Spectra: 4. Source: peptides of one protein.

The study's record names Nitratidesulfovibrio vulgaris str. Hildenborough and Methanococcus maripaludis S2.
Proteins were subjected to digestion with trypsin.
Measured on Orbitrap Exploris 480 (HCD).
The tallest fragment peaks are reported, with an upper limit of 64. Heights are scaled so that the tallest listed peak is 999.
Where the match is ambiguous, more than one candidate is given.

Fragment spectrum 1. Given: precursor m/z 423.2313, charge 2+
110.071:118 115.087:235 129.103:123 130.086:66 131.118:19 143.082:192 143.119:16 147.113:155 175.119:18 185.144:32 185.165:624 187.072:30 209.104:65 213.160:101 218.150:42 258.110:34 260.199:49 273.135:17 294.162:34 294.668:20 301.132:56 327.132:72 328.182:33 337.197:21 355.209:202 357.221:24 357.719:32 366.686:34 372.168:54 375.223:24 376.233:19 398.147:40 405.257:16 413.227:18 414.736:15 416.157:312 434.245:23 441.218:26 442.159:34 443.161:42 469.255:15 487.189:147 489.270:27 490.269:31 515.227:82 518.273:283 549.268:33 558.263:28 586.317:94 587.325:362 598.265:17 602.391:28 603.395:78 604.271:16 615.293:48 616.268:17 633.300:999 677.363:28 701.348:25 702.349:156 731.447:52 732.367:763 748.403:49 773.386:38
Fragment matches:
- immonium H, 110.07
- y1-H2O, 129.10
- y1-NH3, 130.09
- y1, 147.11
- a2, 185.17
- int(HA), 209.10
- b2, 213.16
- y2, 218.15
- int(YH-CO), 273.14
- int(YH), 301.13
- y3-H2O, 337.20
- y3, 355.21
- y6 2+, 366.69
- int(YHA), 372.17
- int(DYH), 416.16
- int(VDYH), 515.23
- y4, 518.27
- y5-H2O, 615.29
- y5-NH3, 616.27
- y5, 633.30
- y6, 732.37
Proposed sequence: IVDYHAK (almost certain, 99%)
Apparently also in the isolation window: AADPNDIK/2 at m/z 422.21, with b2 143.08, b3 258.11, y2 260.20, y3 375.22, y4 489.27, y5 586.32, y6 701.35

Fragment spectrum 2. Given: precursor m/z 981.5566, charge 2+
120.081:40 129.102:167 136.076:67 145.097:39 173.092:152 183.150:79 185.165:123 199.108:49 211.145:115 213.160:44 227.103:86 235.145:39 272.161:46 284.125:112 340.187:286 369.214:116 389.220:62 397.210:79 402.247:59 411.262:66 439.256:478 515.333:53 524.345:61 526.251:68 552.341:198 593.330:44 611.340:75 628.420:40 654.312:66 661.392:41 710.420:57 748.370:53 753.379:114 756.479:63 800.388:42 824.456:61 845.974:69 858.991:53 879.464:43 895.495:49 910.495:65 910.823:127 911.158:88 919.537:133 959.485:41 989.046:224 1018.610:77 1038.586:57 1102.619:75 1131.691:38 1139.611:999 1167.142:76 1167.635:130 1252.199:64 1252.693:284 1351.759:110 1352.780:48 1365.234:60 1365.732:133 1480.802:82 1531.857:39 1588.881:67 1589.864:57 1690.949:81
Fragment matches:
- immonium F, 120.08
- y1-H2O, 129.10
- immonium Y, 136.08
- a2, 145.10
- b2, 173.09
- b3, 272.16
- int(PLE), 340.19
- b4, 369.21
- int(PLEVI), 552.34
- b6-H2O, 593.33
- b6, 611.34
- y6, 661.39
- b7, 710.42
- y7, 824.46
- y15 2+, 845.97
- y8, 895.50
- y10, 1139.61
- y11, 1252.69
- y12, 1351.76
- y13, 1480.80
- b15, 1588.88
- y15, 1690.95
Proposed sequence: TAVPLEVIPFAYSTVLNK (almost certain, 99%)
Apparently also in the isolation window: LVPEGIEGAVPYKGPTSDIVYQLIGGLR/3 at m/z 981.21, with b2 213.16, y4 402.25, b4 439.26, y5 515.33, y7 756.48, y8 919.54, y9 1018.61, y10 1131.69, y14 1531.86

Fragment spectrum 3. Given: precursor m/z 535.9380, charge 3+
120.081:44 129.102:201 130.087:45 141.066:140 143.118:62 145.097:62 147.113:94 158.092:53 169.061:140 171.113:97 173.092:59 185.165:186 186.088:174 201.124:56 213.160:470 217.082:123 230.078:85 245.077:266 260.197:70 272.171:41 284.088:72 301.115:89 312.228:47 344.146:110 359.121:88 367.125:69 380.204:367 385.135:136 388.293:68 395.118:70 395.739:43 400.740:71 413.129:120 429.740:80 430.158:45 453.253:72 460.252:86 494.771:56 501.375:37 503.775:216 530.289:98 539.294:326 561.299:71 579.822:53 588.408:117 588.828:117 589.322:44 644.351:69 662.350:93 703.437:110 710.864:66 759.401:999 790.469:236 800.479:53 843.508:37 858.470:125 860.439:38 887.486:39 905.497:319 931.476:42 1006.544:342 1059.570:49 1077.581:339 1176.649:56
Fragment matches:
- y1-H2O, 129.10
- y1-NH3, 130.09
- int(VA-CO), 143.12
- int(AT-CO), 145.10
- y1, 147.11
- a2, 158.09
- b2-NH3, 169.06
- int(VA), 171.11
- int(AT), 173.09
- b2, 186.09
- int(SL), 201.12
- int(TD), 217.08
- int(ND), 230.08
- int(DE), 245.08
- y2, 260.20
- b3-NH3, 284.09
- b3, 301.12
- int(DEV), 344.15
- int(NDE), 359.12
- y3, 388.29
- y7 2+, 395.74
- b4-NH3, 413.13
- b4, 430.16
- y8 2+, 453.25
- y9-H2O 2+, 494.77
- y4, 501.38
- y9 2+, 503.78
- y10-H2O 2+, 530.29
- y10 2+, 539.29
- y11-H2O 2+, 579.82
- y5, 588.41
- y11 2+, 588.83
- y12-H2O 2+, 644.35
- y6, 703.44
- y13 2+, 710.86
- y7, 790.47
- y8-H2O, 887.49
- y8, 905.50
- y9, 1006.54
- y10-H2O, 1059.57
- y10, 1077.58
- y11, 1176.65
Proposed sequence: ANDEVATDSDSLKLK (almost certain, 99%)

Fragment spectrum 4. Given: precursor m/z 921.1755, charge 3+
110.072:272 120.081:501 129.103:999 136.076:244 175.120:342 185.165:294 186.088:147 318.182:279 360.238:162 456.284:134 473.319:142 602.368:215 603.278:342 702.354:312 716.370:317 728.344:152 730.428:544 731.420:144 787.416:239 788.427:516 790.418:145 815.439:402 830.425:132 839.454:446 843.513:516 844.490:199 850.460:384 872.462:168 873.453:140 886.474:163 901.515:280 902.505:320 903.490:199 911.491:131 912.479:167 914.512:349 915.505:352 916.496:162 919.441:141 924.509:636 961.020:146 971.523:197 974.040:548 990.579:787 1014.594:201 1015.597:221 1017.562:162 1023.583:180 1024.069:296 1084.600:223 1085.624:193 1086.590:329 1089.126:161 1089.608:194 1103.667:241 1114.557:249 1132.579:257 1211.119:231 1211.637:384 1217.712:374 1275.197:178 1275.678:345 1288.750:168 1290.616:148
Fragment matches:
- immonium F, 120.08
- y1, 175.12
- a2, 185.17
- int(AN), 186.09
- y3, 360.24
- b4, 456.28
- y4, 473.32
- y5, 602.37
- b6, 716.37
- y6, 730.43
- b7, 815.44
- y16 2+, 839.45
- y7, 843.51
- y24 3+, 850.46
- b18 2+, 886.47
- b8, 914.51
- precursor-NH3 3+, 915.51
- y18 2+, 924.51
- b9, 971.52
- y19 2+, 974.04
- y8, 990.58
- y20 2+, 1023.58
- b10, 1084.60
- y9, 1103.67
- y23 2+, 1211.12
- b12-NH3, 1211.64
- y10, 1217.71
- y24 2+, 1275.20
- y11, 1288.75
Proposed sequence: LVKDEMVVGLGSGSTANLFIQELGKR (almost certain, 99%)

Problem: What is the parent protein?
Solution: Ribose-5-phosphate isomerase A (rpiA, Q6LY04, Methanococcus maripaludis).

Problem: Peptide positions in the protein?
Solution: ANDEVATDSDSLKLK (7-21), LVKDEMVVGLGSGSTANLFIQELGKR (29-54), IVDYHAK (121-127), TAVPLEVIPFAYSTVLNK (146-163).

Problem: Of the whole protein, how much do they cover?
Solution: Residue count: 66 covered of 239 total (28%).